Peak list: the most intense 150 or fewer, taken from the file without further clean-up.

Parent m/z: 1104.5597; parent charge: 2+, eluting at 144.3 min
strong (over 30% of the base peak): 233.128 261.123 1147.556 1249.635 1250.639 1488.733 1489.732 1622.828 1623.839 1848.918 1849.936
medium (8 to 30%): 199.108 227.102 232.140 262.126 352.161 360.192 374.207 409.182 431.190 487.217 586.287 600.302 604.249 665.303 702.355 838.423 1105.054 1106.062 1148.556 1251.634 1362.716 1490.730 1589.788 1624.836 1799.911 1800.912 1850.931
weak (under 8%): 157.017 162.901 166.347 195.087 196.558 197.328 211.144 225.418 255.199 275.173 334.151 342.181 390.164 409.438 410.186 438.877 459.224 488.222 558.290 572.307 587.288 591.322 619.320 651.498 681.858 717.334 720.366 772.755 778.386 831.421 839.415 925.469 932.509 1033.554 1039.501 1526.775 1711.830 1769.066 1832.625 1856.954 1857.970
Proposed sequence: YPVPEPYLPLNFINSTGMR, 0.70 / YPVPEPYLPINFINSTGMR, 0.25
I/L variants: identical fragment masses.
Neutral mass: 2207.105 Da
Peak annotations under the best match:
* 665.303 = y6
* 778.386 = y7
* 1039.501 = y9
* 1249.635 = y11
* 1362.716 = y12
* 681.858 = y12²⁺
* 1622.828 = y14
* 1848.918 = y16
* 261.123 = b2
* 360.192 = b3
* 586.287 = b5
* 342.181 = b3-H2O
* 233.128 = a2
* 558.290 = a5
* 199.108 = internal PE-CO
* 211.144 = internal LP
* 227.102 = internal PE
* 374.207 = internal PYL
* 390.164 = internal EPY
* 487.217 = internal PEPY
* 600.302 = internal PEPYL
* 262.126 = b2 13C
* 488.222 = internal PEPY 13C
* 587.288 = b5 13C
* 1250.639 = y11 13C
* 1251.634 = y11 13C2
* 1623.839 = y14 13C
* 1624.836 = y14 13C2
* 1849.936 = y16 13C
* 1850.931 = y16 13C2

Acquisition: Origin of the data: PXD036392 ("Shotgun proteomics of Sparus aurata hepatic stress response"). Source organism: Sparus aurata. Experimental condition: material: liver; trial: hypoxia; time: 48 h. The proteins had been digested by trypsin. Analysis was carried out on Q Exactive.